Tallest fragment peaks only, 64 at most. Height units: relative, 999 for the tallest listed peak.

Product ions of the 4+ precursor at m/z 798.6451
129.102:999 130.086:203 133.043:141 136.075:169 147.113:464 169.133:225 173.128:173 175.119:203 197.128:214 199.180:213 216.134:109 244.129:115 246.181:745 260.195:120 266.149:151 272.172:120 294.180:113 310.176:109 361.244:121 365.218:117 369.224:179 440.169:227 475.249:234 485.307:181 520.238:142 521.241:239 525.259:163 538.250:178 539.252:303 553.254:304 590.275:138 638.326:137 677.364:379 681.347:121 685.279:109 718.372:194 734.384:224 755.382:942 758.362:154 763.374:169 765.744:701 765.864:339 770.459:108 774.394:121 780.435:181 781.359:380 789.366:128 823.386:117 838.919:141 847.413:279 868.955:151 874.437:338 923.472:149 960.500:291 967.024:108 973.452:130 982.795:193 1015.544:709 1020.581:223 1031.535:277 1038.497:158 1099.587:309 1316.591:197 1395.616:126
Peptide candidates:
1) AAC[+57.0215]HLKLEDYDKAETEASKAIEKDGGDVK, 99%
Formula: C135H219N37O50S
Calculated mass: 3190.5452 Da
Error: +1.9 ppm
Share of listed intensity explained: 42%
Protein match: Protein unc-45 homolog A (UNC45A, Q9H3U1)
Position in protein: 65-93
Fragment ions: 129.10 = y1-H2O | 130.09 = y1-NH3 | 133.04 = imm C(cam) | 136.08 = imm Y | 147.11 = y1 | 246.18 = y2 | 440.17 = b4 | 475.25 = y5 | 525.26 = a5 | 553.25 = b5 | 590.28 = y6 | 681.35 = b6 | 718.37 = y7 | 758.36 = b13^2+ | 774.39 = y15^2+ | 838.92 = y16^2+ | 847.41 = y8 | 874.44 = y17^2+ | 923.47 = b8 | 960.50 = y9 | 973.45 = b17^2+ | 982.80 = b27^3+ | 1031.54 = y10 | 1038.50 = b9 | 1316.59 = b11

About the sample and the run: The sample comes from Homo sapiens. Conditions of this sample: clinical group: histologically normal; time: fetal; material: heart; extract: basic reversed-phase peptide fractionation; method: basic reversed-phase fractionation, LTQ Orbitrap Elite; fraction: 13. The enzyme used for digestion was trypsin. Note that fragmentation was by HCD.